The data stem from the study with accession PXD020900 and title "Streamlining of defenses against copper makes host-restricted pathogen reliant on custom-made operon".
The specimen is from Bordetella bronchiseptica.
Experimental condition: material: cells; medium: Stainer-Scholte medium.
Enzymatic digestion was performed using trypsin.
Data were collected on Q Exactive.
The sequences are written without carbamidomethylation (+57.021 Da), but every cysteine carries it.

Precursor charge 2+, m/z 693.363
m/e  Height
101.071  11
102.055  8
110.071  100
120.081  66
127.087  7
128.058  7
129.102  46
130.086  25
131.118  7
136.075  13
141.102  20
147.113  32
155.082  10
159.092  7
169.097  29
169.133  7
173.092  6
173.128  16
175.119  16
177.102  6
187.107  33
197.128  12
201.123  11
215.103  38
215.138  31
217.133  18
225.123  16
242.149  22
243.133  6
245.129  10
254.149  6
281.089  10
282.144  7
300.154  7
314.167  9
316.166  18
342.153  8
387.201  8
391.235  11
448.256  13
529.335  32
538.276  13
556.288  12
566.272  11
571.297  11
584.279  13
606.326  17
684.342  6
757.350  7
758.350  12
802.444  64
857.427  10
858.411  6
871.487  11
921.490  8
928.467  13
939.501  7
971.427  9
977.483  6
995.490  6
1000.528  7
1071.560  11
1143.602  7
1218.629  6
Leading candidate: EIGFHPVGTGPFK (confidence 0.99)
Molecular formula: C66H96N16O17
Calculated monoisotopic mass: 1384.7139 Da
Share of listed intensity explained: 58%
Protein match: Glutathione-binding protein GsiB (gsiB, A0ABR4RKG1)
Residues: 179-191
Order not fixed by the main ion series: E1-I2, P6-V7, G8-T9, P11-F12
Fragment assignments:
147.113 y1
391.235 y3
448.256 y4
606.326 y6
802.444 y8
939.501 y9
1143.602 y11
243.133 b2
300.154 b3
584.279 b5
995.490 b10
129.102 y1-H2O
130.086 y1-NH3
921.490 y9-H2O
225.123 b2-H2O
282.144 b3-H2O
566.272 b5-H2O
977.483 b10-H2O
102.055 a1
215.138 a2
556.288 a5
127.087 int(GP-CO)
155.082 int(GP)
169.133 int(PV-CO)
197.128 int(PV)
217.133 int(PF-CO)
245.129 int(PF)
254.149 int(PVG)
342.153 int(GFH)
110.071 imm(H)
120.081 imm(F)